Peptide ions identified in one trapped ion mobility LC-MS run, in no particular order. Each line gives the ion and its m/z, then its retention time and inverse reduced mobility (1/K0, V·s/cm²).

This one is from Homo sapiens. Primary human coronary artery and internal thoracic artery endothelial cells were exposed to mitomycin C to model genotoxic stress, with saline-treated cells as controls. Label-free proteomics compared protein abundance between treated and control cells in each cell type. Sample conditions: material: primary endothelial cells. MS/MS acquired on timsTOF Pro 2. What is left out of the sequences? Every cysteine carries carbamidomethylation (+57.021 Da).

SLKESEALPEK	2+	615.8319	10.6	0.921
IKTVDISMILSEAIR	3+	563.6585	58.0	0.802
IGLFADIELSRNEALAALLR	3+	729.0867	61.5	1.008
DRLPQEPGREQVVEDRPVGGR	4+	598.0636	13.9	0.894
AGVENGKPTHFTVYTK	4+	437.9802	13.0	0.802
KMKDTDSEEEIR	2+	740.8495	6.9	1.004
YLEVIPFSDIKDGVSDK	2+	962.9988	47.7	1.180
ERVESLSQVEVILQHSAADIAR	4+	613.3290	52.4	0.857
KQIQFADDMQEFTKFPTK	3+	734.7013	39.2	0.968
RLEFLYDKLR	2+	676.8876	29.3	1.000
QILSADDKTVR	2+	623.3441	11.5	0.970
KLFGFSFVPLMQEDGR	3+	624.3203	57.5	0.861
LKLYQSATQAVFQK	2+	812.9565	28.6	1.146
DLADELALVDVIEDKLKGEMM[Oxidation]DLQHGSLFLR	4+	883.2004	63.9	1.075
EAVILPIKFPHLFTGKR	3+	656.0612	48.9	0.944
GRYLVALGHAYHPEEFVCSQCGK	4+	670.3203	29.2	0.959
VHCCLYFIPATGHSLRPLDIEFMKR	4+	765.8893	48.0	1.000
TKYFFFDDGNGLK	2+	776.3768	39.0	1.031
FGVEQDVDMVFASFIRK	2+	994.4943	61.0	1.273
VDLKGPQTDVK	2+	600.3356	12.3	0.943
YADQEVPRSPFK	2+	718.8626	18.4	1.048
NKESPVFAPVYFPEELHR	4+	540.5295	42.4	0.868
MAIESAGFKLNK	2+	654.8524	24.3	0.994
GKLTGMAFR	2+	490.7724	44.0	0.808
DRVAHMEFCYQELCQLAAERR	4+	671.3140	38.5	0.929
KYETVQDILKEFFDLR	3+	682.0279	62.5	0.955
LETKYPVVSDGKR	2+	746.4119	11.8	1.014
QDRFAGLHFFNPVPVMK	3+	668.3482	48.4	0.918
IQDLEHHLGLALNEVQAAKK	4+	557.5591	32.7	0.871
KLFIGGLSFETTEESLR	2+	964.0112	48.2	1.181
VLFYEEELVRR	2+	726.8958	33.2	1.032
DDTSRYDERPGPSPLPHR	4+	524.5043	12.3	0.841
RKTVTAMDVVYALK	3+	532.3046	32.5	0.861
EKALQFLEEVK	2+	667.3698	33.4	0.994
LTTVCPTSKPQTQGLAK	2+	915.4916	14.8	1.156
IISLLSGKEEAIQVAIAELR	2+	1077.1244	58.8	1.288
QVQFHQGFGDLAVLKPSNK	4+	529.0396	34.5	0.880